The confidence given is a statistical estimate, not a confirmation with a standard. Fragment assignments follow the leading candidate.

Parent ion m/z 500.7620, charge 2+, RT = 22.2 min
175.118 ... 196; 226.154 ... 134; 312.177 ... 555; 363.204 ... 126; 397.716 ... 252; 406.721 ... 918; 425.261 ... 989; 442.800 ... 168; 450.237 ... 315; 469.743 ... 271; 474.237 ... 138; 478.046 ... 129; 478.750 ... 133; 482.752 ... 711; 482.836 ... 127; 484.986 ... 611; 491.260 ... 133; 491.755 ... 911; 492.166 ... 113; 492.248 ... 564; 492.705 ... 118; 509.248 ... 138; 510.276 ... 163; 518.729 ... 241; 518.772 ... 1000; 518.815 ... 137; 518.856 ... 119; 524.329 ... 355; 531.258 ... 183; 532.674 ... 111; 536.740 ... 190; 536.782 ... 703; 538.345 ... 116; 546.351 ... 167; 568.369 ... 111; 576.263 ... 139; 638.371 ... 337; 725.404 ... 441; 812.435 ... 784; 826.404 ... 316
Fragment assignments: 175.118 (y_1 +R), 312.177 (y_2 +H), 425.261 (y_3 +I), 524.329 (y_4 +V), 638.371 (y_5 +N), 725.404 (y_6 +S), 363.204 (y_6²⁺), 812.435 (y_7 +S), 406.721 (y_7²⁺), 450.237 (y_8²⁺ +S), 576.263 (b_6), 826.404 (b_8 +IH), 397.716 (y_7-H2O²⁺), 491.755 (precursor-H2O²⁺), 492.248 (precursor-NH3²⁺)
Match: TSSSNVIHR (very strong, 99%)
Share of listed intensity explained: 54%; Protein's organism: Homo sapiens

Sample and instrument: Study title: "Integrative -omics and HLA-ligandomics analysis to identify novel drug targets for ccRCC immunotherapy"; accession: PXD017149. The material is from Homo sapiens. Undigested sample; no protease applied. The peptide ions were fragmented by CID; the mass spectrometer was LTQ Orbitrap.